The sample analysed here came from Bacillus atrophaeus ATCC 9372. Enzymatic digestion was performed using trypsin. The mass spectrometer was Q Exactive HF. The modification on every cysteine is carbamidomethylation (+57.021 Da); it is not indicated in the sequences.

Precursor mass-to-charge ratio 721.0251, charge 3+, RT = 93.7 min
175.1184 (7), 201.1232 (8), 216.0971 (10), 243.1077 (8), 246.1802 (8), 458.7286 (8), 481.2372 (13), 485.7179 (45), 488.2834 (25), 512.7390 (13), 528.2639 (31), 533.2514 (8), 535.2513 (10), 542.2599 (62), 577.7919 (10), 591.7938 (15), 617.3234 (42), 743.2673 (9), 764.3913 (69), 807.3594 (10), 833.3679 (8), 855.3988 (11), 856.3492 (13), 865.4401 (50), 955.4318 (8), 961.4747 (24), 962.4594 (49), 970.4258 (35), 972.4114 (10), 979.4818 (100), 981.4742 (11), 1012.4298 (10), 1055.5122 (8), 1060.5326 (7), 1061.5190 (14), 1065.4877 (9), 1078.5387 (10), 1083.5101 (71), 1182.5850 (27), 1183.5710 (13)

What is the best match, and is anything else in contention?
VKTHEMEDLVNTFENQVK
Est. probability: 99%

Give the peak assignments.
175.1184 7 ?
201.1232 8 ?
216.0971 10 NT internal
243.1077 8 NQ internal
246.1802 8 y2
458.7286 8 ?
481.2372 13 y8-H2O²⁺
485.7179 45 b8²⁺
488.2834 25 y4
512.7390 13 ?
528.2639 31 ?
533.2514 8 b9-H2O²⁺
535.2513 10 ?
542.2599 62 b9²⁺
577.7919 10 ?
591.7938 15 b10²⁺
617.3234 42 y5
743.2673 9 ?
764.3913 69 y6
807.3594 10 ?
833.3679 8 ?
855.3988 11 b7
856.3492 13 ?
865.4401 50 y7
955.4318 8 ?
961.4747 24 y8-H2O
962.4594 49 y8-NH3
970.4258 35 b8
972.4114 10 ?
979.4818 100 y8
981.4742 11 ?
1012.4298 10 ?
1055.5122 8 a9
1060.5326 7 y9-H2O
1061.5190 14 y9-NH3
1065.4877 9 ?
1078.5387 10 ?
1083.5101 71 b9
1182.5850 27 b10
1183.5710 13 ?

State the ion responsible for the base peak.
Identity of m/z 979.4818: y8 - the last 8 residues (NTFENQVK), charge 1+.

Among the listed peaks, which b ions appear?
b7, b8, b9 and b10.

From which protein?
Glycerol-3-phosphate dehydrogenase [NAD(P)+] (gpsA, A0ABM5LY45), residues 328 to 345.